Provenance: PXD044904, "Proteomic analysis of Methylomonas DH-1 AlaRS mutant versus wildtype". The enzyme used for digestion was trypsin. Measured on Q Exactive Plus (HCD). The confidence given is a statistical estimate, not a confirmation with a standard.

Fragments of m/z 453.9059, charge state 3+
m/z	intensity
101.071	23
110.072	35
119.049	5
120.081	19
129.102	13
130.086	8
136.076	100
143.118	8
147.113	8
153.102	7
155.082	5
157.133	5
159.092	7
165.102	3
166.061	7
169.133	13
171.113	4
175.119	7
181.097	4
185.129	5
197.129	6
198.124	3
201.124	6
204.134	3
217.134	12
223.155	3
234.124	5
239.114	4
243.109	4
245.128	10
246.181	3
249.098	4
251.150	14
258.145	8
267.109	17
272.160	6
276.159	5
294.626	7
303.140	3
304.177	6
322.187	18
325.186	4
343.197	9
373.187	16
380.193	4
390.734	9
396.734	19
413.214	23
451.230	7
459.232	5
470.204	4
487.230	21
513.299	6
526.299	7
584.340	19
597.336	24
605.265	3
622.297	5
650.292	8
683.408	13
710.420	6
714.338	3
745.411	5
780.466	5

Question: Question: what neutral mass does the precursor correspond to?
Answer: Mass (neutral) 1358.696 Da, computed as (m/z − 1.00728) × 3.

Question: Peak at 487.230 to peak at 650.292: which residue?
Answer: The gap comes to 163.062. The residue that fits is tyrosine (Y), residue mass 163.063.

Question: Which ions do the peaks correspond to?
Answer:
147.113,y_1+
276.159,y_2+
413.214,y_3+
526.299,y_4+
597.336,y_5+
710.420,y_6+
245.128,b_2+
373.187,b_3+
487.230,b_4+
650.292,b_5+
129.102,y_1-H2O+
130.086,y_1-NH3+
258.145,y_2-H2O+
470.204,b_4-NH3+
217.134,a_2+
459.232,a_4+
622.297,a_5+
157.133,int. IA-CO
185.129,int. IA
223.155,int. LH-CO
239.114,int. HE-CO
243.109,int. QN
249.098,int. HE-H2O
251.150,int. LH
267.109,int. HE
322.187,int. ALH
380.193,int. LHE
451.230,int. ALHE
101.071,imm Q
110.072,imm H
120.081,imm F
136.076,imm Y

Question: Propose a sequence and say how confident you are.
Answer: PFQNYIALHEK
Confidence: 99%
Runners-up: n/a

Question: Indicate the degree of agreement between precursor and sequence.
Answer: Error -1.8 ppm vs. calculated m/z 453.9067.

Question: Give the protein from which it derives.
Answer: 30S ribosomal protein S1 (rpsA, A0A177NPM5, Methylomonas koyamae), residues 440 to 450.